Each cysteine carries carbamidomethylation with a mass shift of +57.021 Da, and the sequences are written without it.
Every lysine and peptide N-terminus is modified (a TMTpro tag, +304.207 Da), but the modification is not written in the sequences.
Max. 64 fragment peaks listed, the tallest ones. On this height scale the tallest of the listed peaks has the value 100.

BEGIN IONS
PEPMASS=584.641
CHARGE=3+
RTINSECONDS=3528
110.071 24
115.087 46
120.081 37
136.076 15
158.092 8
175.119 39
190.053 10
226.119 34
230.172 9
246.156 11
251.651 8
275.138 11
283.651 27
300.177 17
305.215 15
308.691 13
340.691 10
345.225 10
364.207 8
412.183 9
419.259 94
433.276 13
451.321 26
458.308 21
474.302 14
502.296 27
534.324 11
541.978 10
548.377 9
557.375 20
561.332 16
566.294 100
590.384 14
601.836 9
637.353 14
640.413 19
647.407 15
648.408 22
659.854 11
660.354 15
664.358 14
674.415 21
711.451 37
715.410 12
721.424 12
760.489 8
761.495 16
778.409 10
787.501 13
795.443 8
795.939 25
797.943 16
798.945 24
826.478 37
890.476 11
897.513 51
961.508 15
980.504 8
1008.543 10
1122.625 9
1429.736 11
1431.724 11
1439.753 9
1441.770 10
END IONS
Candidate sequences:
1) NM[Oxidation]PQADAM[Oxidation]VLVAR: 0.99
PTMs: oxidation on M2 and oxidation on M8
Molecular formula: C67[13C]7H127N19[15N]2O23S2
Explained intensity: 43%
Cleavages seen: 9 of 12
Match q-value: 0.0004
Source protein: Nuclear receptor coactivator 5 (NCOA5, Q9HCD5)
Protein's organism: Homo sapiens
Observed mass: 1750.901 Da
Residues the ladder does not order: P3-Q4, D6-M8
Labelled peaks: 566.29 b2, 419.26 b1, 897.51 y9-CH4SO, 175.12 y1, 711.45 y7-CH4SO, 826.48 y8-CH4SO, 502.30 b2-CH4SO, 458.31 y4, 557.38 y5, 640.41 y6-CH4SO, 305.22 cleaved tag, 961.51 y9, 246.16 y2, 890.48 y8, 345.23 y3, 1122.63 y11-CH4SO, 412.18 PQAD internal, 158.09 y1-NH3

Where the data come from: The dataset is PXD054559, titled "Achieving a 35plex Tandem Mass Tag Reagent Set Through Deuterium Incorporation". The sample under study is from Homo sapiens. Experimental condition: material: cells. Digestion was done with trypsin. Tandem mass spectra were obtained by HCD.